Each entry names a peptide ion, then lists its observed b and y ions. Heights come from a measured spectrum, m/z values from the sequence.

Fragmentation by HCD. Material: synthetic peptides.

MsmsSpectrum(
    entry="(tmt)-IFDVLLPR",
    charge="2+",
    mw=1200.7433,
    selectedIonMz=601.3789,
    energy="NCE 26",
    mass=[175.119, 272.172, 343.254, 385.256, 490.323, 498.340, 597.408, 605.350, 704.418, 817.502, 859.504, 930.586, 1027.639],
    h=[6, 9, 19, 4, 3, 3, 100, 96, 8, 14, 22, 26, 3],
    ann=["y1", "y2", "b1", "y3", "b2", "y4", "y5", "b3", "b4", "b5", "y7", "b6", "b7"]
)

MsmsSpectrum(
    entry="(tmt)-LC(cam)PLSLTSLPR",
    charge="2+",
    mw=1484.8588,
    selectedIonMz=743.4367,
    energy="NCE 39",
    mass=[175.119, 272.172, 343.254, 472.288, 492.298, 503.285, 600.338, 686.420, 713.422, 773.452, 800.454, 913.538, 983.588, 1014.586, 1101.618, 1143.619, 1311.754],
    h=[73, 33, 100, 8, 6, 41, 7, 6, 16, 10, 21, 12, 71, 8, 8, 29, 7],
    ann=["y1", "y2", "b1", "y4", "y9^2+", "b2", "b3", "y6", "b4", "y7", "b5", "b6", "y9", "b7", "b8", "y10", "b10"]
)

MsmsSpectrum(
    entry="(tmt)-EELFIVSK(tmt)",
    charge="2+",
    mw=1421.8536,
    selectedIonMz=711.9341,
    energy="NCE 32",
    mass=[359.213, 376.276, 463.308, 488.255, 562.376, 601.339, 675.460, 748.408, 822.529, 861.492, 935.613, 960.560, 1047.592, 1064.655],
    h=[51, 38, 90, 83, 82, 72, 62, 100, 62, 86, 40, 54, 19, 31],
    ann=["b1", "y1", "y2", "b2", "y3", "b3", "y4", "b4", "y5", "b5", "y6", "b6", "b7", "y7"]
)

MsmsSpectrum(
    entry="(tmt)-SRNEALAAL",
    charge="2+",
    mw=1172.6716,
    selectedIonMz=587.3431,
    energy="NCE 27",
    mass=[132.102, 203.139, 274.176, 358.698, 394.217, 450.759, 486.277, 521.796, 587.340, 787.426, 900.510, 971.547, 1042.584],
    h=[1, 1, 1, 1, 1, 1, 2, 3, 100, 1, 1, 1, 1],
    ann=["y1", "y2", "y3", "b4^2+", "b5^2+", "b6^2+", "b7^2+", "b8^2+", "y6", "b5", "b6", "b7", "b8"]
)

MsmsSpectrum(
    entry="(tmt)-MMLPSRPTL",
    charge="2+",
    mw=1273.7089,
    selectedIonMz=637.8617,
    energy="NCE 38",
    mass=[233.150, 330.202, 361.211, 473.264, 492.251, 521.791, 572.314, 605.335, 670.388, 783.472, 789.420, 914.513],
    h=[10, 35, 48, 65, 74, 3, 10, 100, 42, 19, 16, 32],
    ann=["y2", "y3", "b1", "b6^2+", "b2", "b7^2+", "b8^2+", "b3", "y6", "y7", "b5", "y8"]
)

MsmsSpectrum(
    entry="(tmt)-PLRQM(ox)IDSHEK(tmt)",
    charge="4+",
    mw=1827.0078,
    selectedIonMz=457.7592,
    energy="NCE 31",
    mass=[298.708, 321.692, 362.737, 365.208, 376.276, 422.722, 436.255, 440.307, 441.906, 479.264, 484.920, 492.797, 505.318, 550.310, 593.826, 596.408, 642.377, 662.356, 729.409, 844.436],
    h=[5, 28, 2, 78, 62, 4, 7, 4, 10, 3, 8, 1, 100, 78, 44, 1, 2, 7, 1, 1],
    ann=["b3^2+", "y3^2+", "b4^2+", "y4^2+", "y1", "y5^2+", "b5^2+", "b2", "b9^3+", "y6^2+", "b10^3+", "b6^2+", "y2", "b7^2+", "b8^2+", "b3", "y3", "b9^2+", "y4", "y5"]
)

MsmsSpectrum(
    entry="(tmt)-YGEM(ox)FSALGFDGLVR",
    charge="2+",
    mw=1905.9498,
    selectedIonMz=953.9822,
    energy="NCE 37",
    mass=[175.119, 274.187, 387.271, 393.234, 444.293, 450.255, 559.320, 579.298, 706.388, 726.333, 763.410, 873.401, 876.494, 947.531, 960.433, 1031.471, 1034.563, 1144.555, 1181.631],
    h=[27, 3, 1, 18, 100, 8, 4, 21, 1, 3, 6, 1, 4, 5, 2, 3, 5, 2, 4],
    ann=["y1", "y2", "y3", "b1", "y4", "b2", "y5", "b3", "y6", "b4", "y7", "b5", "y8", "y9", "b6", "b7", "y10", "b8", "y11"]
)

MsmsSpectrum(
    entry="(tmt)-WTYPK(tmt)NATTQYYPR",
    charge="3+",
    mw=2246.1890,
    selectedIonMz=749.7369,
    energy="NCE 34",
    mass=[175.119, 272.172, 416.250, 435.235, 517.297, 567.839, 598.298, 624.861, 660.379, 680.361, 710.903, 726.357, 735.899, 761.427, 784.425, 825.456, 827.405, 865.957, 906.988, 916.481, 928.452, 988.520, 999.489, 1037.046, 1113.532, 1567.843],
    h=[35, 41, 66, 18, 59, 28, 11, 32, 30, 44, 28, 11, 9, 24, 100, 72, 17, 38, 39, 54, 20, 17, 16, 20, 16, 7],
    ann=["y1", "y2", "b1", "y3", "b2", "b5^2+", "y4", "b6^2+", "b7^2+", "b3", "b8^2+", "y5", "y10^2+", "b9^2+", "y11^2+", "b10^2+", "y6", "y12^2+", "b11^2+", "y13^2+", "y7", "b12^2+", "y8", "b13^2+", "y9", "y11"]
)

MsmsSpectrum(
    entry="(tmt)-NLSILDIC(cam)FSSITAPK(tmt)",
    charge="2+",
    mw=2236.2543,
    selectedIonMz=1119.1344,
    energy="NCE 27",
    mass=[344.213, 376.276, 457.297, 473.328, 544.366, 645.413, 657.413, 758.497, 770.497, 845.529, 885.524, 932.561, 998.608, 1079.630, 1158.639, 1239.661, 1352.745, 1392.740, 1580.856, 1693.903, 1764.940],
    h=[8, 9, 13, 100, 16, 27, 21, 7, 18, 6, 36, 12, 22, 12, 6, 19, 10, 4, 5, 7, 7],
    ann=["b1", "y1", "b2", "y2", "y3", "y4", "b4", "y5", "b5", "y6", "b6", "y7", "b7", "y8", "b8", "y9", "y10", "b10", "y12", "b13", "b14"]
)

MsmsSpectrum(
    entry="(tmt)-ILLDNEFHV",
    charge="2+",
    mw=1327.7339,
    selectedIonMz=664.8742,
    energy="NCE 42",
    mass=[255.145, 343.254, 402.214, 456.338, 569.422, 684.449, 798.492, 927.535, 1074.603],
    h=[100, 75, 7, 76, 41, 98, 64, 67, 9],
    ann=["y2", "b1", "y3", "b2", "b3", "b4", "b5", "b6", "b7"]
)

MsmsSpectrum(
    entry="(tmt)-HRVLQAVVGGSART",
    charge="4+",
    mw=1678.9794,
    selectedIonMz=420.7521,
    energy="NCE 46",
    mass=[120.066, 217.622, 245.832, 262.169, 276.167, 311.703, 347.204, 367.229, 368.245, 432.274, 434.236, 467.793, 473.259, 491.257, 517.327, 523.330, 548.279, 622.399, 647.347, 657.386, 735.483, 863.541, 934.578],
    h=[10, 2, 1, 18, 5, 9, 12, 3, 29, 100, 9, 27, 1, 9, 3, 4, 41, 1, 10, 2, 6, 8, 4],
    ann=["y1", "y4^2+", "b4^3+", "b2^2+", "y2", "b3^2+", "y3", "b1", "b4^2+", "b5^2+", "y4", "b6^2+", "y10^2+", "y5", "b7^2+", "b2", "y6", "b3", "y7", "y13^2+", "b4", "b5", "b6"]
)

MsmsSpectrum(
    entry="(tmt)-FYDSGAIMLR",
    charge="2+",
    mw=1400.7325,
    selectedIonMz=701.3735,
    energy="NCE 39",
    mass=[175.119, 288.203, 377.239, 419.243, 532.328, 540.302, 603.365, 655.329, 660.386, 742.361, 747.418, 799.382, 862.445, 870.419, 983.504, 1025.508, 1114.544],
    h=[63, 8, 37, 6, 4, 11, 3, 54, 8, 6, 100, 27, 15, 77, 43, 23, 21],
    ann=["y1", "y2", "b1", "y3", "y4", "b2", "y5", "b3", "y6", "b4", "y7", "b5", "y8", "b6", "b7", "y9", "b8"]
)